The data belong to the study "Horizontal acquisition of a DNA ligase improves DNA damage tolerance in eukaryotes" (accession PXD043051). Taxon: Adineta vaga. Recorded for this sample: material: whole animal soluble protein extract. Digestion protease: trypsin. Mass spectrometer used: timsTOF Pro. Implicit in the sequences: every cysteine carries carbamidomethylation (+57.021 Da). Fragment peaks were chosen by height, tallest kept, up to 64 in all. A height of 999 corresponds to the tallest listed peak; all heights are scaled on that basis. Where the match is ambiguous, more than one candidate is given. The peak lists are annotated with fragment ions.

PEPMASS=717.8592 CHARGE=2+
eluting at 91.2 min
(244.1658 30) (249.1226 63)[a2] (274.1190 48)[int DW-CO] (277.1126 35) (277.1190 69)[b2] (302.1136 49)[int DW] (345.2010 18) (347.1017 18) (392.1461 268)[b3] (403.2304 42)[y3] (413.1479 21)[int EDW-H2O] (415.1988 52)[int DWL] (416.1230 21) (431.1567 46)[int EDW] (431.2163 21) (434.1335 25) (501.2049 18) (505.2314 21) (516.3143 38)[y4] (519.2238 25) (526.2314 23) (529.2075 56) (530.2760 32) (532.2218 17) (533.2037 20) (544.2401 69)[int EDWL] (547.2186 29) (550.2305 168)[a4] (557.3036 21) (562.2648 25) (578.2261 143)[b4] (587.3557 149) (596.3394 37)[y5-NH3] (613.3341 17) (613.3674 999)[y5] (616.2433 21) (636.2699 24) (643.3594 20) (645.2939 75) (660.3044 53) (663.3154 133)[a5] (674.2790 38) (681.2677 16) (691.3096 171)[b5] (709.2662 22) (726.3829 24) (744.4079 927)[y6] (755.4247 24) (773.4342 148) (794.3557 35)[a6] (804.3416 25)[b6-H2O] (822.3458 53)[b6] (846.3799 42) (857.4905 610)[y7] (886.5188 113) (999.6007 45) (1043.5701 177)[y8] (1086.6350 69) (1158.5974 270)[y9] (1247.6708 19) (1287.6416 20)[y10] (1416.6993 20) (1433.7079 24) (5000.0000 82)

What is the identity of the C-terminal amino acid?
Arginine [R].

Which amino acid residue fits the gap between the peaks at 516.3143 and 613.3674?
The gap is 97.0531, which matches proline (P), residue mass 97.0528.

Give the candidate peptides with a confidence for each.
FEDWLMPILDR
Posterior probability: 99%

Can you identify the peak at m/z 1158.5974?
m/z 1158.5974 is identified as y9, representing the last 9 residues (DWLMPILDR), charge 1+.